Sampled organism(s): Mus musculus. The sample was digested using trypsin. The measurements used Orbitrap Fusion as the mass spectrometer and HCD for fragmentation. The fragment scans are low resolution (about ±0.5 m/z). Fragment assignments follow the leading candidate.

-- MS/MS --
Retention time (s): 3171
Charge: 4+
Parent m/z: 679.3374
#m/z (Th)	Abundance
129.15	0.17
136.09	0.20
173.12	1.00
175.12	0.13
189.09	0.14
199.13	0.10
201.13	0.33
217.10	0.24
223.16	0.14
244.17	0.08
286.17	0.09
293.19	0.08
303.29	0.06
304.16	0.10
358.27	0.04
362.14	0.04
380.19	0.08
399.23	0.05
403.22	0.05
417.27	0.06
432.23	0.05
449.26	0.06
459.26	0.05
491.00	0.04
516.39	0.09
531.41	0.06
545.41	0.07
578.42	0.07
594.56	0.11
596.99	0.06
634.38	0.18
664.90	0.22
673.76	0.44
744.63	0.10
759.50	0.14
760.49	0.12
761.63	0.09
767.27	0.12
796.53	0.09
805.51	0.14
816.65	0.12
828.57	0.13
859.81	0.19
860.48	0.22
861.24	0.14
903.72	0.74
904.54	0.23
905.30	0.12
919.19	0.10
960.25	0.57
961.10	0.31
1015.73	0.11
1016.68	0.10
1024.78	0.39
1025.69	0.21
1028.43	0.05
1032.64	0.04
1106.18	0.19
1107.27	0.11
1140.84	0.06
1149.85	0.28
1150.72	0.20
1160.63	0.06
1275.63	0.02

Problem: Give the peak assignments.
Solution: 129.15 -> y1-H2O; 136.09 -> imm. Y; 173.12 -> a2; 201.13 -> b2; 286.17 -> y2-NH3; 303.29 -> y2; 399.23 -> b4-H2O; 403.22 -> y6 2+; 417.27 -> b4; 432.23 -> y3; 545.41 -> y4; 796.53 -> b7; 805.51 -> y6; 816.65 -> y13 2+; 859.81 -> y14 2+; 903.72 -> y15 2+; 960.25 -> y16 2+; 1015.73 -> y17-H2O 2+ or y8-NH3; 1024.78 -> y17 2+; 1032.64 -> y8; 1106.18 -> y18 2+; 1140.84 -> y19-H2O 2+; 1149.85 -> y19 2+; 1160.63 -> y9; 1275.63 -> y10

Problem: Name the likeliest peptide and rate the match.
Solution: SLSESYELSSDLQDKQVEMLERK
P(correct): 0.99
Lower-ranked matches: nothing close

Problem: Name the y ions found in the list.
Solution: y2, y3, y4, y6, y8, y9, y10, y13, y14, y15, y16, y17, y18 and y19.

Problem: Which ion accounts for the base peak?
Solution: For m/z 173.12, the assignment is a2: the first 2 residues (SL), charge 1+, minus CO.

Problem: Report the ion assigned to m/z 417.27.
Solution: m/z: 417.27 | Ion: b4 | Description: the first 4 residues (SLSE), charge 1+

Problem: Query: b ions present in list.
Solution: b2, b4 and b7.